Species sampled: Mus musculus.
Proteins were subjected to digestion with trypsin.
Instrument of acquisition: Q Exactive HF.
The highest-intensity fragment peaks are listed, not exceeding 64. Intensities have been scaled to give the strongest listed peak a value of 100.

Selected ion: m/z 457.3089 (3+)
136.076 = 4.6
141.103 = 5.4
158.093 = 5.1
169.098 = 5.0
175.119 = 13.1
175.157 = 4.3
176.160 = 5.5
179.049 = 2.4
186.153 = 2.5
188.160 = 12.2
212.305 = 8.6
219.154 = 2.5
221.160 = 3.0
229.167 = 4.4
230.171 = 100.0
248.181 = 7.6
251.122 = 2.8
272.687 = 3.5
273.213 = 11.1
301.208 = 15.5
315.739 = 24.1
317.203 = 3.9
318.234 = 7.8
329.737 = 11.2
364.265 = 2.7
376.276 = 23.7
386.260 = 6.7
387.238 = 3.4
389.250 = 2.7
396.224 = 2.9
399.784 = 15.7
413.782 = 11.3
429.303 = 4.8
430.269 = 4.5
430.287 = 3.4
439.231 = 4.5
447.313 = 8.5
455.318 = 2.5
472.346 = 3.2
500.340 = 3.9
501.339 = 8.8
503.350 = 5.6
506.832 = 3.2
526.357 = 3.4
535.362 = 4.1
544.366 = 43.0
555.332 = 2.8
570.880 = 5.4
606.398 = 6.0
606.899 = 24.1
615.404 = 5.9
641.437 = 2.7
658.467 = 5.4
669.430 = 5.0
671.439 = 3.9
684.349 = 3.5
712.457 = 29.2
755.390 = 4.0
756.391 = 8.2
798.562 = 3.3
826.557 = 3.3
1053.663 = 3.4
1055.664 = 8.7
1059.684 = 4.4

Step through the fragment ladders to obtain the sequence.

Precursor m/z 457.3089, charge 3+, neutral mass 1368.905 Da.

The y ladder begins at 19.018 (water plus a proton) and is read from the C-terminus:
y1 376.276: +357.258 = K(+229.16)
y2 447.313: +71.037 = A
y3 544.366: +97.053 = P
y4 615.404: +71.038 = A
y5 712.457: +97.053 = P
From the last y ion to the intact peptide (MH+): 657.46 = a gap that could be A + K(+229.16), after taking off the terminal +229.16

b ions: N-terminus first, starting mass one proton (1.007):
b1 301.208: +300.201 = A with the terminal +229.16
b2 658.467: +357.259 = K(+229.16)
b4 826.557: +168.090 = a gap that could be A + P
Last b -> MH+ - H2O (whole peptide): 525.34 = a gap of unknown composition

The peptide that matches is (+229.16)-AK(+229.16)PAPAK(+229.16), with a calculated mass of 1368.906 Da.

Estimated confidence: 99%
Matched peaks: 230.171 -> intact tag | 272.687 -> y3²⁺ | 273.213 -> a1 | 301.208 -> b1 | 329.737 -> b2²⁺ | 376.276 -> y1 | 413.782 -> b4²⁺ | 429.303 -> y2-H2O | 430.287 -> y2-NH3 | 447.313 -> y2 | 526.357 -> y3-H2O | 535.362 -> y6²⁺ | 544.366 -> y3 | 615.404 -> y4 | 641.437 -> b2-NH3 | 658.467 -> b2 | 712.457 -> y5 | 798.562 -> a4 | 826.557 -> b4